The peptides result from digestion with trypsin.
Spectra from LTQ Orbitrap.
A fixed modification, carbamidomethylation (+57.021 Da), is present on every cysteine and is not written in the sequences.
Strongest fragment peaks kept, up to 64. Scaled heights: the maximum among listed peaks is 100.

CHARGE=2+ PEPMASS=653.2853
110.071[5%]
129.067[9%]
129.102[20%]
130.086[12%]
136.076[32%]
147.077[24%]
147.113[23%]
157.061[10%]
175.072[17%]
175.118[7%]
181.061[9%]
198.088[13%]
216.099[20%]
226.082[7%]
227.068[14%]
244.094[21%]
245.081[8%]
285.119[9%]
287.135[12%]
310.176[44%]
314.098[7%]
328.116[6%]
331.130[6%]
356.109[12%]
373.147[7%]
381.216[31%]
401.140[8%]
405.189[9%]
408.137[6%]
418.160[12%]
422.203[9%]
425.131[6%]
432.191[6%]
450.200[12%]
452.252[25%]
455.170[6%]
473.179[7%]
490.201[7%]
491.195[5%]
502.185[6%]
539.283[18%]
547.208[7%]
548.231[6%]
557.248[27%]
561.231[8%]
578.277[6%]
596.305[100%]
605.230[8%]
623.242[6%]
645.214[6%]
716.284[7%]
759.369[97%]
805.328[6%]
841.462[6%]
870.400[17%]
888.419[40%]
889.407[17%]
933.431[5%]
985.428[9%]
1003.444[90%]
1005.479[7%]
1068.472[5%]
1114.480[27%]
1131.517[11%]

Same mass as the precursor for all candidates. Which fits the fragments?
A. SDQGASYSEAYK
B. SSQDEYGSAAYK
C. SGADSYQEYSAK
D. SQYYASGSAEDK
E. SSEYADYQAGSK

Answer: B (SSQDEYGSAAYK).

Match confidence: almost certain
Peak assignments: 129.10 y1-H2O, 130.09 y1-NH3, 136.08 immonium Y, 147.08 a2, 147.11 y1, 157.06 b2-H2O, 175.07 b2, 198.09 internal-SQ-H2O, 216.10 internal-SQ, 244.09 internal-QD, 285.12 b3-H2O, 287.14 internal-GSAA, 310.18 y2, 381.22 y3, 418.16 b4, 452.25 y4, 539.28 y5, 547.21 b5, 557.25 y10-H2O++, 596.31 y6, 759.37 y7, 870.40 y8-H2O, 888.42 y8, 985.43 y9-H2O, 1003.44 y9, 1114.48 y10-NH3, 1131.52 y10